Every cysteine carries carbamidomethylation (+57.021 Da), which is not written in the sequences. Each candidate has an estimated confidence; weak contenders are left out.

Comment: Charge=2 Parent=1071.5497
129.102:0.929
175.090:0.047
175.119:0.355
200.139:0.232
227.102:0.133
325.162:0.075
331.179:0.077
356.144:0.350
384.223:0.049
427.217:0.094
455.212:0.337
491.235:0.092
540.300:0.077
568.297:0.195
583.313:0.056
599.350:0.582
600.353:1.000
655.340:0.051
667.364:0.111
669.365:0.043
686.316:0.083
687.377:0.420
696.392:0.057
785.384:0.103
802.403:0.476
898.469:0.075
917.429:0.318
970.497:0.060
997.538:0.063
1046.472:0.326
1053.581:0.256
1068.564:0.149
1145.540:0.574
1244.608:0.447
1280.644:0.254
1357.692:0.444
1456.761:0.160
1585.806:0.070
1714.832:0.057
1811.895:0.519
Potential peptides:
- MAKPEEVLVVEN(deam)DQGEVVR (probable, 90%)
Modifications: deamidation on N12 | Formula: C91H152N24O33S | Calculated monoisotopic mass: 2141.0674 Da | Share of listed intensity explained: 62% | Source protein: Exportin-1 (XPO1, O14980) | Taxon: Homo sapiens | Observed mass: 2141.085 Da
Marked peaks: 175.090: a2 | 175.119: y1 | 200.139: int. AK | 227.102: int. PE | 331.179: b3 | 356.144: int. PEE | 455.212: int. PEEV | 568.297: int. PEEVL | 667.364: int. PEEVLV | 669.365: y6-H2O | 686.316: b6 | 687.377: y6 | 785.384: b7 | 802.403: y7 | 898.469: b8 | 917.429: y8 | 970.497: y17^2+ | 997.538: b9 | 1046.472: y9 | 1145.540: y10 | 1244.608: y11 | 1357.692: y12 | 1456.761: y13 | 1585.806: y14 | 1714.832: y15 | 1811.895: y16

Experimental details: Organism(s): Homo sapiens. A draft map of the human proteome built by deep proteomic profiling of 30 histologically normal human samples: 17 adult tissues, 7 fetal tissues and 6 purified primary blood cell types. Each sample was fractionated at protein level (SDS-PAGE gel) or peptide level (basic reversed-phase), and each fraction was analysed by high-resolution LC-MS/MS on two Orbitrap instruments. Experimental condition: clinical group: histologically normal; time: adult; material: CD8+ T cells; extract: basic reversed-phase peptide fractionation; method: basic reversed-phase fractionation, LTQ Orbitrap Elite; fraction: 22. The protease here was trypsin. Fragmentation was carried out by HCD.